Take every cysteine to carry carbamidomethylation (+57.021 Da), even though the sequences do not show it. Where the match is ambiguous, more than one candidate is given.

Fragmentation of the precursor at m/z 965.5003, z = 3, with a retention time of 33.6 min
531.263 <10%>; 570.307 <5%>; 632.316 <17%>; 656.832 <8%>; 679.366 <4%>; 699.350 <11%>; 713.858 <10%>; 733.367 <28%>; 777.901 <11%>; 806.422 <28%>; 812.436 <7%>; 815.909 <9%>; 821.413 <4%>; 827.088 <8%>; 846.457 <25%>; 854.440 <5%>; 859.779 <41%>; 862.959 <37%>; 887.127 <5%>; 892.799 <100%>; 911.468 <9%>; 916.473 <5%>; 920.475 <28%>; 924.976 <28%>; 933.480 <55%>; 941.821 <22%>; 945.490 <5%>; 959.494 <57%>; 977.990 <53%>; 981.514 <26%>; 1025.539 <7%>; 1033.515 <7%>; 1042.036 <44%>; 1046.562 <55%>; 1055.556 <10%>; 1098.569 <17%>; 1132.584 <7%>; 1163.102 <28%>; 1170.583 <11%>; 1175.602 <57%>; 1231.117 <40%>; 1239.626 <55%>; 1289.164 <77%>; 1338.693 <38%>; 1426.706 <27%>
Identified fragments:
531.263	y6+
632.316	y7+
733.367	y8+
846.457	y9+
933.480	y10+
1046.562	y11+
1175.602	y12+
656.832	y13++
1426.706	y15+
713.858	y15++
777.901	y16++
806.422	y17++
862.959	y18++
920.475	y19++
977.990	y20++
1042.036	y21++
1098.569	y22++
1163.102	y23++
1239.626	y24++
1289.164	y25++
859.779	y25+++
1338.693	y26++
892.799	y26+++
941.821	y27+++
570.307	b5+
699.350	b6+
812.436	b7+
1055.556	b9+
1170.583	b10+
924.976	b17++
981.514	b18++
854.440	y18-NH3++
911.468	y19-H2O++
1033.515	y21-NH3++
1231.117	y24-NH3++
959.494	prec-H2O+++
Proposed sequence: AFVVH[Oxidation]ELKDDLGKGGHELSLTTGNAGGR, probability 90%
Explained intensity: 95%
Backbone bonds with an ion: 21 of 27
Order not fixed by the main ion series: G23-R28

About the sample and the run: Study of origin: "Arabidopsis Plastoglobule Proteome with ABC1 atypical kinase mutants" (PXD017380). Sample source (organism): Arabidopsis thaliana. Sample conditions: strain: Col-0; time: 2.5 weeks growth; medium: soil, 16 hour photoperiod. Protein digestion was performed with trypsin. These spectra were measured on Q Exactive.